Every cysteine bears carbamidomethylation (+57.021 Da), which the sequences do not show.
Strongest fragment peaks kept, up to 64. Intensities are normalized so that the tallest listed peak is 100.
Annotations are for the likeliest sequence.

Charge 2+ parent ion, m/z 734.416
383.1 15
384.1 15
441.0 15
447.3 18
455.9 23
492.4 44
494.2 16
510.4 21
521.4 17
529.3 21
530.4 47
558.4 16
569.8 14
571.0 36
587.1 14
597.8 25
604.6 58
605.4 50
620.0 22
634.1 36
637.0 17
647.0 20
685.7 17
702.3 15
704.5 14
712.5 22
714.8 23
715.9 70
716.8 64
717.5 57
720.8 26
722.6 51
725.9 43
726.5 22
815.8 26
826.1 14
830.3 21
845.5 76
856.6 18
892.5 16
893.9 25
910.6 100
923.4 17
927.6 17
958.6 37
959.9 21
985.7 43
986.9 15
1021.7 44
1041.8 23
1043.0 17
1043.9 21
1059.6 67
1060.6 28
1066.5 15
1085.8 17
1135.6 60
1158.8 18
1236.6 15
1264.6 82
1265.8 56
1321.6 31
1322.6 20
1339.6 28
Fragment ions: y4 (447.3) | y7 (845.5) | y8 (958.6) | y9 (1059.6) | y9 2+ (530.4) | y10 2+ (587.1) | b5 (510.4) | b8 (892.5) | b9 (1021.7) | b10 (1135.6) | b11 (1264.6) | b12 (1321.6) | y5-H2O (558.4) | b5-H2O (492.4) | parent-H2O 2+ (725.9) | y9 iso1 (1060.6) | b11 iso1 (1265.8) | b12 iso1 (1322.6)
Match: (-17.03)-QALLTLLRENEGK
Chance of being right: 99%
Close rivals: nothing close
Calculated monoisotopic mass: 1466.8093 Da
Share of listed intensity explained: 36%
Bond coverage: 9 of 12
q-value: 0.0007
Protein: Probable eukaryotic initiation factor 4A (Tb10.61.2130, Q388E8)
Protein positions: 401-413
Organism: Trypanosoma brucei
Neutral mass: 1466.817 Da
Residues the ladder does not order: Q1-L3, L7-R8

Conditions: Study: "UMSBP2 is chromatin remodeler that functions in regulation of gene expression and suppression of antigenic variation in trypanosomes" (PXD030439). Biological source: Trypanosoma brucei. The sample: material: cell lysate; treatment: affinity pull-down with TbUMSBP2 bait; extract: high-salt eluate, SDS-PAGE gel band, tryptic digest. Proteins were digested with trypsin. For these measurements the instrument was LTQ Orbitrap and fragmentation was done by CID. The fragment scans are low resolution (about ±0.5 m/z).